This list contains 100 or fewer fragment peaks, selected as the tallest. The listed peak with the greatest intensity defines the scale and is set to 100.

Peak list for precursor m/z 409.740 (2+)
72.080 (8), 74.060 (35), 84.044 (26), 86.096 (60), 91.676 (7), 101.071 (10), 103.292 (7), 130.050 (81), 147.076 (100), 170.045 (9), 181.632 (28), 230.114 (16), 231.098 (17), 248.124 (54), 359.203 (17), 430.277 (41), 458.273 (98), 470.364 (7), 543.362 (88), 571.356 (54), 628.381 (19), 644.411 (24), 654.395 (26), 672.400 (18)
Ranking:
1. RTTVITQ | 98%
Theoretical neutral mass: 817.4658 Da | Bond coverage: 4 of 6 | Order not fixed by the main ion series: R1-T3
Fragment assignments:
imm. V 72.080
imm. T 74.060
imm. Q-NH3 84.044
imm. L/I 86.096
imm. Q 101.071
y1-NH3 130.050
y1 147.076
y2-H2O 230.114
y2-NH3 231.098
y2 248.124
b3 359.203
a4 430.277
b4 458.273
a5 543.362
b5 571.356
a6 644.411
b6-H2O 654.395
b6 672.400

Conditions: The sample material stems from Arabidopsis thaliana. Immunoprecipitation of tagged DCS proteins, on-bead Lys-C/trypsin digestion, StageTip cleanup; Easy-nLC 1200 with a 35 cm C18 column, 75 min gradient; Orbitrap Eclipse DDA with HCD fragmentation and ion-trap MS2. Experimental condition: genotype: DCS1 overexpression (YFP tag); treatment: immunoprecipitation bait DCS1 (YFP tag). Digestion was done with trypsin. The technique used to fragment the peptides was HCD.